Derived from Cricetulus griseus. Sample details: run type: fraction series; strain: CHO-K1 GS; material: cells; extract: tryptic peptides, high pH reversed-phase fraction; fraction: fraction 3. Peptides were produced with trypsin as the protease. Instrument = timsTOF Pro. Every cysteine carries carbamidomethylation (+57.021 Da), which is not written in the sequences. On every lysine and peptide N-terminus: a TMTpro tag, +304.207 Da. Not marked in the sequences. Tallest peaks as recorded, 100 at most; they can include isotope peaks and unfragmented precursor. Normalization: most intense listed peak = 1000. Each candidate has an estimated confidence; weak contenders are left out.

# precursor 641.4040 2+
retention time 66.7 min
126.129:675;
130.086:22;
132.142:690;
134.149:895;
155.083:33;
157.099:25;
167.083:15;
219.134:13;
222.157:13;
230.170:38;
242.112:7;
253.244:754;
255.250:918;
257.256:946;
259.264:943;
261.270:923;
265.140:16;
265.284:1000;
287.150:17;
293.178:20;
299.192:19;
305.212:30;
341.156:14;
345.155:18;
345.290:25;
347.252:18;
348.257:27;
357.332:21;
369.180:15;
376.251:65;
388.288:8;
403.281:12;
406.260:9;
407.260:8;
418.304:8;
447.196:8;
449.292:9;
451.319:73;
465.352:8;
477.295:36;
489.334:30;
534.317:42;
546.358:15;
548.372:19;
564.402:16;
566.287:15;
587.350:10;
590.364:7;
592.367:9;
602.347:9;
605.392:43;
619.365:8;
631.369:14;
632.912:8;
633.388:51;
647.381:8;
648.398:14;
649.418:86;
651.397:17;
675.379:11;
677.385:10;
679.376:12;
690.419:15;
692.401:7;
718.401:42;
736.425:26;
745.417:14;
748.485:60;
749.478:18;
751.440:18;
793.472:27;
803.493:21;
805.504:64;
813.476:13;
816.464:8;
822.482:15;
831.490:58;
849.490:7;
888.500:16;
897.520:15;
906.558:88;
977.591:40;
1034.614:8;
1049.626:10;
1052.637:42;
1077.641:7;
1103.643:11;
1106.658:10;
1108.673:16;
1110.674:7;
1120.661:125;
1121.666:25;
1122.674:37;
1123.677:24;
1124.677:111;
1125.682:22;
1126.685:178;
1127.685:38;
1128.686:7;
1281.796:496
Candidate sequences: {"ALGSPTK": "90%"}
Precursor mass error: -1.2 ppm
Intensity explained: 32%
Cleavages seen: 5 of 6
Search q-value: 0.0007
Identified fragments:
126.129: reporter
132.142: reporter
134.149: reporter
305.212: cleaved tag
348.257: a1
376.251: b1
451.319: y1
489.334: b2
546.358: b3
605.392: a4
633.388: b4
649.418: y3
793.472: y5
803.493: a6
813.476: b6-H2O
831.490: b6
906.558: y6
1281.796: prec